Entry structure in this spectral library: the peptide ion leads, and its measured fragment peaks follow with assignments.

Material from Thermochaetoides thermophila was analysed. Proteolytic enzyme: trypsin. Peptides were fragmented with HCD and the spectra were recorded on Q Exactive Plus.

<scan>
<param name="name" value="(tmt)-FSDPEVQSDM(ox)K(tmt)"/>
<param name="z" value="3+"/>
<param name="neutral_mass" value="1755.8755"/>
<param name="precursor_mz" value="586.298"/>
<mz>117.102 173.468 199.070 199.107 203.065 211.107 221.094 227.102 228.134 230.159 230.170 248.180 262.159 280.164 287.673 301.243 319.671 322.183 331.189 338.678 363.188 376.274 377.237 377.700 386.213 386.704 403.198 418.211 459.235 459.311 464.270 523.310 574.338 578.293 579.296 588.370 638.336 643.362 661.370 676.349 707.359 724.368 725.368 746.940 754.392 771.417 772.403 777.396 789.430 800.417 800.920 804.387 805.391 818.394 835.415 836.403 853.426 858.456 876.465 886.453 888.497 904.459 952.494 1032.518</mz>
<i>0.02 0.04 0.01 0.01 0.01 0.01 0.01 0.05 0.04 0.01 0.10 0.01 0.03 0.01 0.03 0.02 0.02 0.02 0.01 0.04 0.01 0.18 0.04 0.02 0.02 0.05 0.01 0.07 0.02 0.13 0.03 0.12 0.11 0.02 0.65 0.02 0.11 0.02 0.28 0.10 0.02 0.01 0.26 0.01 0.02 0.04 0.08 0.15 0.11 0.02 0.02 0.04 1.00 0.02 0.03 0.05 0.08 0.01 0.08 0.01 0.02 0.21 0.01 0.04</i>
<assignment>"" "" "" "internal-PE-CO" "internal-SD" "" "" "internal-PE" "internal-VQ" "y2-CH4SO++" "cleaved tag" "" "y2++" "" "y3-CH4SO++" "" "y3++" "" "y4-CH4SO++" "" "y4++" "y1" "b1" "" "" "" "" "y5-H2O++" "" "y2-CH4SO" "b2" "y2" "y3-CH4SO" "" "b3" "" "y3" "" "y4-CH4SO" "b4" "y4-H2O" "" "y4" "" "" "" "" "a5" "y5-CH4SO" "" "" "" "b5" "" "y5-H2O" "y5-NH3" "y5" "" "a6" "b6-H2O" "y6-CH4SO" "b6" "y6" "b7"</assignment>
</scan>
Posterior probability: 99%

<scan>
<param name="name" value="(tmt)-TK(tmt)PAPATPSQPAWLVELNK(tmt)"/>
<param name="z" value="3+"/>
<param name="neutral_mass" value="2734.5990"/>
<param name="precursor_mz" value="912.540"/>
<mz>110.071 136.075 159.091 169.096 173.462 173.471 175.118 230.170 248.180 295.139 313.150 355.175 376.275 428.785 468.260 490.317 512.831 541.342 549.356 554.348 563.354 583.338 590.811 603.401 646.393 649.885 654.900 655.396 663.908 688.475 696.423 705.425 710.420 712.379 719.425 732.443 789.472 794.463 803.471 831.513 856.565 882.519 883.017 896.516 897.882 898.214 906.540 928.454 944.598 953.053 1019.008 1024.655 1067.105 1081.686 1086.534 1097.704 1125.700 1130.676 1201.710 1281.741 1298.765 1309.783 1409.836 1437.845</mz>
<i>0.10 0.08 0.17 0.12 0.23 0.41 0.11 0.56 0.42 0.10 0.13 0.19 0.41 0.10 0.14 0.49 0.23 0.09 0.14 0.12 0.66 0.12 0.09 0.52 0.13 0.09 0.09 0.28 0.28 0.23 0.11 0.29 0.47 0.10 1.00 0.90 0.08 0.08 0.73 1.00 0.31 0.15 0.18 0.17 0.12 0.25 0.09 0.08 0.73 0.13 0.26 0.21 0.08 0.11 0.10 0.10 0.67 0.44 0.14 0.09 0.69 0.11 0.10 0.36</i>
<assignment>"" "" "Imm-W" "internal-PA" "" "" "" "cleaved tag" "" "internal-PSQ-H2O" "internal-PSQ" "internal-PAW" "y1" "b4++" "internal-PAWL" "y2" "b6++" "" "" "b7-H2O++" "b7++" "" "" "y3" "b9-H2O++" "y9++" "" "b9++" "" "b2" "" "" "b10-H2O++" "" "b10++" "y4" "" "b12-H2O++" "b12++" "y5" "b4" "" "" "b13++" "" "" "precursor-H2O+++" "" "y6" "b14++" "" "b6" "b16++" "" "" "a7" "b7" "y7" "y8" "y9-NH3" "y9" "b9" "" "b10"</assignment>
</scan>
Posterior probability: 99%

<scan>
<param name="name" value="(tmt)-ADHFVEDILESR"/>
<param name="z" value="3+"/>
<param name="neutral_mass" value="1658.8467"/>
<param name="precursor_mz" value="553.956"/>
<mz>110.071 120.080 158.092 173.464 173.473 175.119 197.128 201.123 219.149 229.118 230.170 243.133 245.076 245.124 247.143 262.150 263.152 268.144 277.149 301.206 318.233 336.686 344.144 350.683 356.154 358.159 374.165 376.274 386.220 391.191 400.217 415.230 416.233 464.738 471.243 487.251 504.276 509.305 513.247 522.252 523.343 525.297 535.281 552.289 564.797 578.793 617.360 672.366 683.373 684.374 700.361 715.362 732.387 762.362 799.427 843.419 861.430 871.415 924.476 942.488 960.497 970.483 1043.499 1107.564</mz>
<i>0.17 1.00 0.03 0.05 0.02 0.09 0.03 0.04 0.10 0.04 0.04 0.02 0.03 0.05 0.04 0.30 0.35 0.02 0.65 0.02 0.02 0.17 0.05 0.45 0.02 0.03 0.02 0.04 0.10 0.10 0.12 0.02 0.57 0.08 0.02 0.03 0.27 0.02 0.02 0.33 0.02 0.16 0.06 0.06 0.03 0.02 0.40 0.06 0.03 0.03 0.17 0.02 0.44 0.02 0.03 0.12 0.88 0.02 0.02 0.02 0.50 0.02 0.04 0.08</i>
<assignment>"Imm-H" "Imm-F" "y1-NH3" "" "" "y1" "" "internal-VE-CO" "internal-FV-CO" "internal-VE" "cleaved tag" "internal-LE" "internal-ED" "y2-NH3" "internal-FV" "y2" "" "b3-H2O++" "b3++" "b1" "" "" "internal-VED" "b4++" "" "internal-EDI" "y3-NH3" "" "" "y3" "b5++" "" "b2" "b6++" "internal-EDIL" "y4-NH3" "y4" "" "b7-H2O++" "b7++" "" "a3" "b3-H2O" "" "" "b8++" "y5" "a4" "" "" "b4" "y6-NH3" "y6" "" "b5" "y7-H2O" "y7" "" "" "y8-H2O" "y8" "" "b7" "y9"</assignment>
</scan>
Posterior probability: 99%